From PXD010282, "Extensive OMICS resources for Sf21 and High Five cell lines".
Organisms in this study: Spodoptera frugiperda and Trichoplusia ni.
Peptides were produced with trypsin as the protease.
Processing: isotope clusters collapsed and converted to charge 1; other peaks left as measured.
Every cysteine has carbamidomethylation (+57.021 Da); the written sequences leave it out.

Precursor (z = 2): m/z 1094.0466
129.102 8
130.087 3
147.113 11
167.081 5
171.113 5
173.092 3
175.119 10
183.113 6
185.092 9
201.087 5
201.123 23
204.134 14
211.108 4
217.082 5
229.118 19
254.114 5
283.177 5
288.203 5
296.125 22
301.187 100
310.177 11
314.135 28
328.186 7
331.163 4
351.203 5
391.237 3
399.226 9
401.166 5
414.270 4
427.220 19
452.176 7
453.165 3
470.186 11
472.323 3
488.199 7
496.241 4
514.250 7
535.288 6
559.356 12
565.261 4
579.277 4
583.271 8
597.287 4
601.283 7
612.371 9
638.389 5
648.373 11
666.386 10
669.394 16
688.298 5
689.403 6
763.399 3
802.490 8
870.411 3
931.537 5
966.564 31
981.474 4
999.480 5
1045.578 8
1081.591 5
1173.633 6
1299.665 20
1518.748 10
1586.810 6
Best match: SSPSEISTVSMDPSLGPTIPGK (confidence 0.98)
PTMs: none | Bond coverage: 11 of 21 | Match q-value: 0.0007 | Source protein: non-specific serine/threonine protein kinase (LOC118276640, A0A9R0DZ51) | Taxon: Spodoptera frugiperda | Observed mass: 2186.079 Da | Order not shown by the fragments: S1-E5, S7-V9, S10-M11, P13-L15, P17-T18
Labelled peaks:
y1-H2O	129.102
y1-NH3	130.087
y1	147.113
internal SP-H2O	167.081
internal LG	171.113
internal IS-H2O	183.113
internal SP	185.092
internal IS	201.123
y2	204.134
internal SE	217.082
b3-H2O	254.114
y3-H2O	283.177
internal PSE-H2O	296.125
y3	301.187
internal PSE	314.135
internal SPSE	401.166
y4	414.270
internal PSEI	427.220
b5-H2O	470.186
b5	488.199
internal PSEIS	514.250
b6-H2O	583.271
b6	601.283
y6	612.371
y7	669.394
y10	966.564
y11	1081.591
y13	1299.665
y16	1586.810